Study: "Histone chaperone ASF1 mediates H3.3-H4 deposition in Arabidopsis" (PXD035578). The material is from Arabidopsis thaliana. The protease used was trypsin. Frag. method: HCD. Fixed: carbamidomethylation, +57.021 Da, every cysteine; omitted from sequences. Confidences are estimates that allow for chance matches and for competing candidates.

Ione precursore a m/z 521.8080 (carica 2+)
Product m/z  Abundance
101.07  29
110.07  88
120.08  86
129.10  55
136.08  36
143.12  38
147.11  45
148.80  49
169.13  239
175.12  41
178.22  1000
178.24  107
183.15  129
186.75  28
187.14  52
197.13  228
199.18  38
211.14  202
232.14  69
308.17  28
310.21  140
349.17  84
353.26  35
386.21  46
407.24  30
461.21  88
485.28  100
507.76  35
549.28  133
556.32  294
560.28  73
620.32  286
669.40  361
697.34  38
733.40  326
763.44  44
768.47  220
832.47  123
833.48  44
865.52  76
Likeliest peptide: LPVLAVAM(ox)GR (99%)
Modifications: oxidation on M8
Monoisotopic mass: 1041.6005 Da
Precursor error: +0.9 ppm
Bonds covered: 6 of 9
Order not shown by the fragments: L1-P2, V6-M8
Identified fragments:
y7-CH4SO 669.40
y7 733.40
y6-CH4SO 556.32
y6 620.32
y8-CH4SO 768.47
b2 211.14
b3 310.21
y5 549.28
a2 183.15
y8 832.47
y5-CH4SO 485.28
y9-CH4SO 865.52
y2 232.14
y4-CH4SO 386.21
y1 175.12